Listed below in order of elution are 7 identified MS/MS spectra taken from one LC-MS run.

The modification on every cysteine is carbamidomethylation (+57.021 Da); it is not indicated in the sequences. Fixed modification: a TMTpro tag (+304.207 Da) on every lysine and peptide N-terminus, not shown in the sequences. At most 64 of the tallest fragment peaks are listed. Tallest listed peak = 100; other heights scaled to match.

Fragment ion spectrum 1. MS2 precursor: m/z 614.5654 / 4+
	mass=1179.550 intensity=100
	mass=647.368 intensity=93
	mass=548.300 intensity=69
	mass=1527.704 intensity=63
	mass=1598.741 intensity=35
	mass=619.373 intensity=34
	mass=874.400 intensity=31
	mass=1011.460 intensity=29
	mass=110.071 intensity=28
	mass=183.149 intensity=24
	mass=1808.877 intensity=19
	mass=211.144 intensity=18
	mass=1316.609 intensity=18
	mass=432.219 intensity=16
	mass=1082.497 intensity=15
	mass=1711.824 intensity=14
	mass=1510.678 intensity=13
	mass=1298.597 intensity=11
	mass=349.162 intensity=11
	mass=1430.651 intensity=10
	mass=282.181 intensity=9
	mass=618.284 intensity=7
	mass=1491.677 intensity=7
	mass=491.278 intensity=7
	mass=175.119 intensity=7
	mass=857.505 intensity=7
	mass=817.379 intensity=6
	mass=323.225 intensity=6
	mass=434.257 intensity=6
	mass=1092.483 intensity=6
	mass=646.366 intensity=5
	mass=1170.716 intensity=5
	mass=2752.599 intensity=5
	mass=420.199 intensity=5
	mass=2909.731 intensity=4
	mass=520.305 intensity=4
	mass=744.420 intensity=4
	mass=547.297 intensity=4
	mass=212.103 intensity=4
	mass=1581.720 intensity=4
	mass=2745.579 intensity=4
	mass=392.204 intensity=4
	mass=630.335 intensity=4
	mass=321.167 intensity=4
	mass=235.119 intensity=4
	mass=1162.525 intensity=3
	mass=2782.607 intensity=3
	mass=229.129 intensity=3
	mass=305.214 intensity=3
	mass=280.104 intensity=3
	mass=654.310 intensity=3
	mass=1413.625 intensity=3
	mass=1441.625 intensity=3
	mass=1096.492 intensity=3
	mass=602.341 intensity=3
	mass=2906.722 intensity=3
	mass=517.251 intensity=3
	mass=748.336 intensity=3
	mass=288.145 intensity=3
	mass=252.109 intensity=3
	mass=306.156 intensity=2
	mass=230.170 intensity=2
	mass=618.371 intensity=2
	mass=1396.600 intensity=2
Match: EGGVPLAPNHPAHGAQADQER 99%
Modified residues: only the fixed ones
Explained intensity: 90%
Fragment ions: 175.119 y1 | 432.219 y3 | 618.284 y5 | 817.379 y7 | 874.400 y8 | 1011.460 y9 | 1082.497 y10 | 1179.550 y11 | 1316.609 y12 | 1430.651 y13 | 1527.704 y14 | 1598.741 y15 | 1711.824 y16 | 1808.877 y17 | 434.257 b1 | 491.278 b2 | 548.300 b3 | 647.368 b4 | 744.420 b5 | 857.505 b6 | 1162.525 y11-NH3 | 1298.597 y12-H2O | 1413.625 y13-NH3 | 1510.678 y14-NH3 | 1581.720 y15-NH3 | 630.335 b10-NH3^2 | 520.305 a3 | 619.373 a4 | 183.149 int(PL-CO) | 211.144 int(PL) | 212.103 int(PN) | 235.119 int(HP) | 252.109 int(NH) | 282.181 int(PLA) | 306.156 int(HPA) | 349.162 int(PNH) | 420.199 int(APNH) | 517.251 int(PNHPA) | 654.310 int(PNHPAH) | 110.071 imm(H) | 305.214 whole tag

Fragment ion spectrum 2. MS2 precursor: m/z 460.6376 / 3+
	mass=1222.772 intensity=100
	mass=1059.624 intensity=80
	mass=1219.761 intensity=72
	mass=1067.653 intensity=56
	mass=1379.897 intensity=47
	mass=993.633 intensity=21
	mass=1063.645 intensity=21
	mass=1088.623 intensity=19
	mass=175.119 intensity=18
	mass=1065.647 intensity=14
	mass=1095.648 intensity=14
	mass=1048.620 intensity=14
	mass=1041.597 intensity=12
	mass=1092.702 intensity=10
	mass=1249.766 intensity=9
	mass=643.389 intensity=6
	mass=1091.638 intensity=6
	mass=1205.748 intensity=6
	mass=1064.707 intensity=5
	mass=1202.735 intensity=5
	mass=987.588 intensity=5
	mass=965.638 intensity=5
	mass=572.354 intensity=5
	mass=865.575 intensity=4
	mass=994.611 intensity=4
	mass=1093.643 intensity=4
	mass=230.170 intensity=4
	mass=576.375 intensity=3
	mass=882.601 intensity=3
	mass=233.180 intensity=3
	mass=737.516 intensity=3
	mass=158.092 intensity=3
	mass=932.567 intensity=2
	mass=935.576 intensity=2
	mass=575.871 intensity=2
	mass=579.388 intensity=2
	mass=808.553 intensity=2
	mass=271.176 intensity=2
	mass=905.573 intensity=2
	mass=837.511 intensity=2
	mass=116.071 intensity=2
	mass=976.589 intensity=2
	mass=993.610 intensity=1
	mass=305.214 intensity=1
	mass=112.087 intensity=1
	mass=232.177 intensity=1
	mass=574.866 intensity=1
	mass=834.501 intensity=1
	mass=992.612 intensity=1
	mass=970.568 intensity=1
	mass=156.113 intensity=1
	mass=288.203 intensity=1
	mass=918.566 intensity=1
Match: KAGQVIR 90%
Modified residues: only the fixed ones
Explained intensity: 22%
Fragment ions: 175.119 y1 | 288.203 y2 | 572.354 y5 | 643.389 y6 | 737.516 b1 | 808.553 b2 | 865.575 b3 | 993.633 b4 | 1092.702 b5 | 158.092 y1-NH3 | 271.176 y2-NH3 | 965.638 a4 | 1064.707 a5 | 1379.897 precursor | 112.087 imm(R-NH3) | 305.214 whole tag

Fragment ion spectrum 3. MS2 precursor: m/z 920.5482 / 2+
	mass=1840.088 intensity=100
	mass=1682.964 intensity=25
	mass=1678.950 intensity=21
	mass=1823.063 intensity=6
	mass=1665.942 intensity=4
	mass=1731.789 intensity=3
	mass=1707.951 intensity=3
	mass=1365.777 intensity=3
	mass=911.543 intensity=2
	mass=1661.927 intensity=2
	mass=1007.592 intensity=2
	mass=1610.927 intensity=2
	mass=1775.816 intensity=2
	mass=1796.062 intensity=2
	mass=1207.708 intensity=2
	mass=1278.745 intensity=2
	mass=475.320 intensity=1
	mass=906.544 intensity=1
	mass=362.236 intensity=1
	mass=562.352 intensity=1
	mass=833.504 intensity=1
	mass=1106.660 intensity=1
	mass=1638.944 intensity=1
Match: GLSATVTGGQKGR 90%
Modified residues: only the fixed ones
Explained intensity: 62%
Fragment ions: 906.544 y6 | 1007.592 y7 | 1106.660 y8 | 1207.708 y9 | 1278.745 y10 | 1365.777 y11 | 362.236 b1 | 475.320 b2 | 562.352 b3 | 833.504 b6 | 911.543 precursor-H2O^2 | 1840.088 precursor

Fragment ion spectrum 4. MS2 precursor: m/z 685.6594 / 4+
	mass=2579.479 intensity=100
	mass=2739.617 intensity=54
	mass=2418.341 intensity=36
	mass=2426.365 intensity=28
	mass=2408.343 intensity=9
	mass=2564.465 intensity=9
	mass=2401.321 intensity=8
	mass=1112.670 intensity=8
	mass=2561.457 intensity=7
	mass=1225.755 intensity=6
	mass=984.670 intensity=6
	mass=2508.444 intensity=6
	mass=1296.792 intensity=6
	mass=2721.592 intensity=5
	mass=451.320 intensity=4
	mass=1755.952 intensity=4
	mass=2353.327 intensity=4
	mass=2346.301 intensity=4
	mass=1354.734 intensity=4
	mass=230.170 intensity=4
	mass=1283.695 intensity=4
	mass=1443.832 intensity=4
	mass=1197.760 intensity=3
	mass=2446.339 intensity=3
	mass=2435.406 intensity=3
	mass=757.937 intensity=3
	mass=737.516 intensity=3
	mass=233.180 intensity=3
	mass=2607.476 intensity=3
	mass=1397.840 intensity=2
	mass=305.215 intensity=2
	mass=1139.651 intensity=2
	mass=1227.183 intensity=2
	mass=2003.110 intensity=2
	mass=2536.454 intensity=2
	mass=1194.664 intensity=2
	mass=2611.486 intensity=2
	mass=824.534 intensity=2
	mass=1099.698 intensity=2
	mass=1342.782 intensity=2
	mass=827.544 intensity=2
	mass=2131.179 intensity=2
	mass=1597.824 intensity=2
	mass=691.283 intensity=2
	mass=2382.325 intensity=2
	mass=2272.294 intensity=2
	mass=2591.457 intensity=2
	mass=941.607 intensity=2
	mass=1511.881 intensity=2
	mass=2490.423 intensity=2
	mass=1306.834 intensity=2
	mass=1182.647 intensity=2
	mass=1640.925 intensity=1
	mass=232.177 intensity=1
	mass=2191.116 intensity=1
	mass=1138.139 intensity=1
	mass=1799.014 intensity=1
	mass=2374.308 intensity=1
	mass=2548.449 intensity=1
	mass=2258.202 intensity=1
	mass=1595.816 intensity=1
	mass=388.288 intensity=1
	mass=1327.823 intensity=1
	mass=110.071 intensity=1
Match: KGFGNIATNEDTKK 99%
Modified residues: only the fixed ones
Explained intensity: 30%
Fragment ions: 451.320 y1 | 984.670 y3 | 1099.698 y4 | 1342.782 y6 | 1443.832 y7 | 757.937 y8^2 | 1799.014 y11 | 2003.110 y13 | 737.516 b1 | 941.607 b3 | 1112.670 b5 | 1225.755 b6 | 1296.792 b7 | 1397.840 b8 | 1511.881 b9 | 1640.925 b10 | 1755.952 b11 | 2272.294 b13-NH3 | 1197.760 a6 | 2739.617 precursor | 305.215 whole tag

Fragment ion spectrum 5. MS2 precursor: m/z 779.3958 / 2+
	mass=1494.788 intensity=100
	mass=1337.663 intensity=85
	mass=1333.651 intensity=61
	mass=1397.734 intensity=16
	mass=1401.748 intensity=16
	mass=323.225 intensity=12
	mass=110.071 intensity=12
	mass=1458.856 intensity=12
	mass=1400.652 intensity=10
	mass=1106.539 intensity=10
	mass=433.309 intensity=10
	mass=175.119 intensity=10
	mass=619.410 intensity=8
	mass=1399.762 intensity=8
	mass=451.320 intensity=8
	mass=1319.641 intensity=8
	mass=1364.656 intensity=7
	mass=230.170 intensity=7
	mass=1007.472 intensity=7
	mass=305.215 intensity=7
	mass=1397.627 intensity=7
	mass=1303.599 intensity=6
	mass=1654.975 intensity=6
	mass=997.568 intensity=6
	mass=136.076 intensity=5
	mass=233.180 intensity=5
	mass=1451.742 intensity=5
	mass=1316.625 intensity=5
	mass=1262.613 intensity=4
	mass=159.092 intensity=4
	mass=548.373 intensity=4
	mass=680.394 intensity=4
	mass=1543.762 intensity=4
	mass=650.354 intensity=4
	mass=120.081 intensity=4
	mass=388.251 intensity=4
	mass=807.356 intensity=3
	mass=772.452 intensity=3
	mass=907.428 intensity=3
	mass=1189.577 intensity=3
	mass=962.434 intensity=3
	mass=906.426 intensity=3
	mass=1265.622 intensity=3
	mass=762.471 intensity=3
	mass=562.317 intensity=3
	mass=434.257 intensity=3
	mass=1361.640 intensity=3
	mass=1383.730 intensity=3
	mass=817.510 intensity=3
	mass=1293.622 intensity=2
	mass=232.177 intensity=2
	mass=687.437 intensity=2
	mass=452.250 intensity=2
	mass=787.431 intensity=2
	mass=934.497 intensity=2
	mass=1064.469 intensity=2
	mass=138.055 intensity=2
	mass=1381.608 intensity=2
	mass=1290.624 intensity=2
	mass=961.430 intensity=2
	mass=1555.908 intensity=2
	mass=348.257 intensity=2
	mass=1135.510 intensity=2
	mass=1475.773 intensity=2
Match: M(ox)VTVSCWAGAR 90%
Modified residues: oxidation on M1
Explained intensity: 10%
Fragment ions: 175.119 y1 | 807.356 y7 | 906.426 y8 | 1007.472 y9 | 1106.539 y10 | 452.250 b1 | 687.437 b4-CH4SO | 934.497 b6-CH4SO | 159.092 imm(W) | 305.215 whole tag | 907.428 y8+i

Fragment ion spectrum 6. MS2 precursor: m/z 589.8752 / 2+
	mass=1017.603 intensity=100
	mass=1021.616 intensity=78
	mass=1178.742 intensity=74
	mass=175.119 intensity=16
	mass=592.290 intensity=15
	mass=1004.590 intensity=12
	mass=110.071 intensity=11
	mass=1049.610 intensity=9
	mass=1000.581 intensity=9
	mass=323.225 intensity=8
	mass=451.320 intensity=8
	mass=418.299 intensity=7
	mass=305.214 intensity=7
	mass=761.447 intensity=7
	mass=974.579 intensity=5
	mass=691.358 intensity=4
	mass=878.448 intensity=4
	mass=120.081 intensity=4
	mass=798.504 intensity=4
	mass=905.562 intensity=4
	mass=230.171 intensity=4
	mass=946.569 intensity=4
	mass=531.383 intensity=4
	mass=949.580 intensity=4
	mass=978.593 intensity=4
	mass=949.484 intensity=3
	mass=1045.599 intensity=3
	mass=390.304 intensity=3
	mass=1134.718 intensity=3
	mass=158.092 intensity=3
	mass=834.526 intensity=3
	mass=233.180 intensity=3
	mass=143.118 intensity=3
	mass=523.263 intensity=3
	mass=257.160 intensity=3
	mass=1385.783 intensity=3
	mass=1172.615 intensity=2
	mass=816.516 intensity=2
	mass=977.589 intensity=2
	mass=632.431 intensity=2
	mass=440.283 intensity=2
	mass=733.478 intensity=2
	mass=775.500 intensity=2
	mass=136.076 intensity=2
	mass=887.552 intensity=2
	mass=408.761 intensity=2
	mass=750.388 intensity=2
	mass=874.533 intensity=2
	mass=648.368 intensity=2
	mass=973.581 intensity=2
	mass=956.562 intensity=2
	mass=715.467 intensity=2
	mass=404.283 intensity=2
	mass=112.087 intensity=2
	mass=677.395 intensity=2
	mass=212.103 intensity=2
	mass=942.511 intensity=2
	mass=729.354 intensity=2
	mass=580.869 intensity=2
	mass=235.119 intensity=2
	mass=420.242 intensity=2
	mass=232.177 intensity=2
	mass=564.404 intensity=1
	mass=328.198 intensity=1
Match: ILTTTAVR 90%
Modified residues: only the fixed ones
Explained intensity: 30%
Fragment ions: 175.119 y1 | 648.368 y6 | 761.447 y7 | 418.299 b1 | 531.383 b2 | 632.431 b3 | 733.478 b4 | 834.526 b5 | 905.562 b6 | 158.092 y1-NH3 | 257.160 y2-NH3 | 328.198 y3-NH3 | 715.467 b4-H2O | 816.516 b5-H2O | 887.552 b6-H2O | 390.304 a1 | 580.869 precursor-H2O^2 | 1178.742 precursor | 112.087 imm(R-NH3) | 305.214 whole tag

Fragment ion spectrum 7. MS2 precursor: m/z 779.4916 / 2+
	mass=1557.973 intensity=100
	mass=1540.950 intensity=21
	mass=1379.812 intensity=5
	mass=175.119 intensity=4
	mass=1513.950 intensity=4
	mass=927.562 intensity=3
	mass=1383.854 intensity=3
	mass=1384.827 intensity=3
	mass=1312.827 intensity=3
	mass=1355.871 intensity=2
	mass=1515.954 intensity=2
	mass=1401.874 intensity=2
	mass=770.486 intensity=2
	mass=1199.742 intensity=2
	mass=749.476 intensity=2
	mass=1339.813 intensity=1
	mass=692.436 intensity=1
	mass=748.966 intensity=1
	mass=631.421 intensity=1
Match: GIRPGLTTVLAR 90%
Modified residues: only the fixed ones
Explained intensity: 75%
Fragment ions: 175.119 y1 | 927.562 y9 | 631.421 b3 | 1199.742 b9 | 1312.827 b10 | 1383.854 b11 | 692.436 b11^2 | 1355.871 a11 | 770.486 precursor-H2O^2 | 1557.973 precursor

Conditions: Taxon: Rattus norvegicus. Conditions of this sample: material: hippocampus; time: aged (70 weeks old at start); tmt mix: ethanol gavage and water gavage rats; fraction: 15. Digestion protease: trypsin. Data acquired on Q Exactive HF.